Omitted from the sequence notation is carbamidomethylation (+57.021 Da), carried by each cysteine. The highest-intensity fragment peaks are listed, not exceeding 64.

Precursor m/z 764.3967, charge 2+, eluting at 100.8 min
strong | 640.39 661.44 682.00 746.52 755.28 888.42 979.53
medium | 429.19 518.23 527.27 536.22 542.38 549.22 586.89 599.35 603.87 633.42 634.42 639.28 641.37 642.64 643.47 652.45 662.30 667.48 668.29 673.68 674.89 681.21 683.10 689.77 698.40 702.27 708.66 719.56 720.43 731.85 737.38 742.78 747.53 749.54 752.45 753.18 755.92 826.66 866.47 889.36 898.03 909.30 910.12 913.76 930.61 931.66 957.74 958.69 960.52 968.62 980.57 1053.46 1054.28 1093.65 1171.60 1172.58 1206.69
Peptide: LEQRLPEINLDGM
P(correct): 99%
Elemental formula: C65H110N18O22S
Matched intensity: 40%
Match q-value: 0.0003
Protein's organism: Homo sapiens
Measured neutral mass: 1526.779 Da
Peptide ends: one end was not made by the enzyme
Order taken from the database: L1-E2, Q3-R4, G12-M13
Peaks accounted for: [(549.22, "y5+"), (662.30, "y6+"), (888.42, "y8+"), (643.47, "y11++"), (527.27, "b4+"), (640.39, "b5+"), (737.38, "b6+"), (866.47, "b7+"), (979.53, "b8+"), (1093.65, "b9+"), (1206.69, "b10+"), (661.44, "b11++"), (720.43, "b6-NH3+"), (755.28, "parent-H2O++"), (641.37, "b5+ isotope"), (889.36, "y8+ isotope"), (980.57, "b8+ isotope")]

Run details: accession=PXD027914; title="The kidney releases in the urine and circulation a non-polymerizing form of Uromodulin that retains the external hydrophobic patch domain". Derived from Homo sapiens. The peptides come from proteins digested with chymotrypsin. Which fragmentation method? CID. Fragment tolerance: 0.5 m/z.